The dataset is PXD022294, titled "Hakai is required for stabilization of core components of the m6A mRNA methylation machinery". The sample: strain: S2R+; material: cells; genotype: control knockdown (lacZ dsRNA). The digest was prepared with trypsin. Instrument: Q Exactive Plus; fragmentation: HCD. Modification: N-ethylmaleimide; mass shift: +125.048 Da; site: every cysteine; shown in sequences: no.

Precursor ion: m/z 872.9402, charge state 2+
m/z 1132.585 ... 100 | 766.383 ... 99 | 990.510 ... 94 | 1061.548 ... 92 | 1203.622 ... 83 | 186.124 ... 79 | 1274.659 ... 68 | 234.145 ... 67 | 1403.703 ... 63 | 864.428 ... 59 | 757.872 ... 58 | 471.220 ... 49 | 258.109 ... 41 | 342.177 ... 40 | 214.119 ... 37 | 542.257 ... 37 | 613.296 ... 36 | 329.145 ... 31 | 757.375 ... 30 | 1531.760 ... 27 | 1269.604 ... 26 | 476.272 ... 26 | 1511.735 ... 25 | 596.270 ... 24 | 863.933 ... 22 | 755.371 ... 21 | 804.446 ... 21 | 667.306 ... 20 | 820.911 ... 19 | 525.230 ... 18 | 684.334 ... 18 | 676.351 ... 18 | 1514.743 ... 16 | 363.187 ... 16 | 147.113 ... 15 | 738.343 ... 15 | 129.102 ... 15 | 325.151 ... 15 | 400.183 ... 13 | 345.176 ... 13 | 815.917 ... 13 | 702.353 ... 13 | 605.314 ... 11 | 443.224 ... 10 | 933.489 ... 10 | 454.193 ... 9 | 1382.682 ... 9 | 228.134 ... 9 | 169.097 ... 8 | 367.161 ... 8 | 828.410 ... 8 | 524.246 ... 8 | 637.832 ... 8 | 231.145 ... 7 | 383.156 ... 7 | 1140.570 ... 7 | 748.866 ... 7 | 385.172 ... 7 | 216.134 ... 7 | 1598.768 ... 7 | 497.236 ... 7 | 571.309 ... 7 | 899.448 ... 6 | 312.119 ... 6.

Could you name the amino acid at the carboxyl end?
Residue: lysine (K).

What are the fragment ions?
147.113 y1, 234.145 y2, 363.187 y3, 476.272 y4, 605.314 y5, 676.351 y6, 804.446 y7, 933.489 y8, 990.510 y9, 1061.548 y10, 1132.585 y11, 1203.622 y12, 1274.659 y13, 637.832 y13^2+, 1403.703 y14, 702.353 y14^2+, 1531.760 y15, 766.383 y15^2+, 815.917 y16^2+, 214.119 b2, 342.177 b3, 471.220 b4, 542.257 b5, 613.296 b6, 684.334 b7, 755.371 b8, 1140.570 b12, 1269.604 b13, 1382.682 b14, 1511.735 b15, 1598.768 b16, 129.102 y1-H2O, 216.134 y2-H2O, 345.176 y3-H2O, 1514.743 y15-NH3, 757.375 y15-H2O^2+, 757.872 y15-NH3^2+, 325.151 b3-NH3, 454.193 b4-NH3, 524.246 b5-H2O, 525.230 b5-NH3, 596.270 b6-NH3, 667.306 b7-NH3, 738.343 b8-NH3, 186.124 a2, 443.224 a4, 863.933 precursor-H2O^2+, 864.428 precursor-NH3^2+, 228.134 int(VQ), 258.109 int(QE), 329.145 int(QEA), 400.183 int(QEAA)

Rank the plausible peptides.
NVQEAAAAGEKAELESK
Reliability: 0.99
Next best: none in contention

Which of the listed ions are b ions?
b2, b3, b4, b5, b6, b7, b8, b12, b13, b14, b15 and b16.